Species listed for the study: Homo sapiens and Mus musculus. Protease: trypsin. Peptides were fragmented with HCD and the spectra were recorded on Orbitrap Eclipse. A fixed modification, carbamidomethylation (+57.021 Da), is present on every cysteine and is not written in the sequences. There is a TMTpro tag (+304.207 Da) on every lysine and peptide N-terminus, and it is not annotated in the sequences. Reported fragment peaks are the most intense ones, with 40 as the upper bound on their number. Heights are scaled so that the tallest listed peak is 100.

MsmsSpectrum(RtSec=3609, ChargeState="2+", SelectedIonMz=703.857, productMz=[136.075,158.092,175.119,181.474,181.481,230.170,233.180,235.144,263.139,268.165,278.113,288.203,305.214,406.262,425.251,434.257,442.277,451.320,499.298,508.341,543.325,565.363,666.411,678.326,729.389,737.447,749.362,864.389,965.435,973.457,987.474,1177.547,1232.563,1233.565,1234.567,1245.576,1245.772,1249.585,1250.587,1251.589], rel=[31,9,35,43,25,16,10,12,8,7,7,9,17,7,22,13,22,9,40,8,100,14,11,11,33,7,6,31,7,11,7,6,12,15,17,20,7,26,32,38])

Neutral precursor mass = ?
1405.699 Da, from (m/z − 1.00728) × 2.

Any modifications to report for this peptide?
No reportable modification.

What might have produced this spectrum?
EEDADTPGLR
Probability: 99%

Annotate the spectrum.
- y5, 543.325
- y1, 175.119
- y7, 729.389
- b5, 864.389
- y4-17, 425.251
- y4, 442.277
- cleaved tag, 305.214
- b1, 434.257
- b3, 678.326
- y9, 973.457
- y1-17, 158.092
- y2, 288.203
- a1, 406.262
- internal PGL, 268.165
- b6, 965.435
- b4, 749.362

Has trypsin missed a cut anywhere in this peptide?
No missed cleavages.

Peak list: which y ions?
y1, y2, y4, y5, y7 and y9.

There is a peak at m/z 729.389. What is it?
The signal at m/z 729.389 corresponds to y7, namely the last 7 residues (ADTPGLR), charge 1+.

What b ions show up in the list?
b1, b3, b4, b5 and b6.